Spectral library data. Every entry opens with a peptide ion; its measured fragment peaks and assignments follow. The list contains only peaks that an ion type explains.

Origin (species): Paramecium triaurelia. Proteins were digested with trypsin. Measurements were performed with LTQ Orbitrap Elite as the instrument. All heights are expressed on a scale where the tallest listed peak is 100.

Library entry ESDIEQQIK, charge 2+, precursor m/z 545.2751
102.054	5	a1
129.101	26	y1-18
130.084	8	y1-17
147.113	19	y1
189.087	9	a2
217.081	5	b2
314.099	15	b3-18
332.109	10	b3
386.166	8	internal EQQ
388.256	10	y3
427.182	9	b4-18
516.314	24	y4
627.344	19	y5-18
645.357	100	y5
758.442	22	y6
873.469	33	y7
ID confidence: very high, 99%